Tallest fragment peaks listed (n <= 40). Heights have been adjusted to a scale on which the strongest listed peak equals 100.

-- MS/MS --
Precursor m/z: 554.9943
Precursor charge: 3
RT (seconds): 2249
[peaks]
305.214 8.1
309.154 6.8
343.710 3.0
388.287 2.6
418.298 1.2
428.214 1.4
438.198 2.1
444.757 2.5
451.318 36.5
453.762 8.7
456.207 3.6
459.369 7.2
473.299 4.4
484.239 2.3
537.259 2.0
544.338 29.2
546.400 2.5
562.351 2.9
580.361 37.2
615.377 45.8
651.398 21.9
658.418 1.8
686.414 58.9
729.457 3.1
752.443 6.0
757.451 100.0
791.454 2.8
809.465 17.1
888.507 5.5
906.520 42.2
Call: [TMTpro]-PAAAAAPGTAEK[TMTpro]
Probability correct: 0.99
Competing matches: n/a
Mods: a TMTpro tag on the N-terminus and a TMTpro tag on K12; Calculated monoisotopic mass: 1661.9598 Da; Error: +0.8 ppm; Bond coverage: 10 of 11; Observed mass: 1661.961 Da; Order not fixed by the main ion series: P1-A2
Interpreted peaks: 305.214 [tag ion], 444.757 [y6-H2O++], 451.318 [y1], 453.762 [y6++], 456.207 [int(PGTAE)], 473.299 [b2], 544.338 [b3], 562.351 [y2-H2O], 580.361 [y2], 615.377 [b4], 651.398 [y3], 658.418 [a5], 686.414 [b5], 729.457 [a6], 752.443 [y4], 757.451 [b6], 791.454 [y5-H2O], 809.465 [y5], 888.507 [y6-H2O], 906.520 [y6]

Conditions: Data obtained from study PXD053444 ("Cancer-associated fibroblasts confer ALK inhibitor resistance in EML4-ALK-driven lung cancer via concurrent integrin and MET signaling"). Organism of origin: Homo sapiens. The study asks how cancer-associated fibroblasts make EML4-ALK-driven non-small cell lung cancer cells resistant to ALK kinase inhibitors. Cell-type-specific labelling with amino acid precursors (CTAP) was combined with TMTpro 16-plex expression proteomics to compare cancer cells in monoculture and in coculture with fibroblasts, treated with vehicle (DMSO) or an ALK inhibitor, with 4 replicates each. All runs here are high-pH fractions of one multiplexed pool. The sample: run type: fraction series; extract: whole proteome (no phospho-enrichment); tmt channels: vehicle (DMSO) or ALK inhibitor (AL1), monoculture or coculture with fibroblasts, 4 replicates each; fraction: 13. Proteolysis was carried out with trypsin. The mass spectrometer used for acquisition was Q Exactive.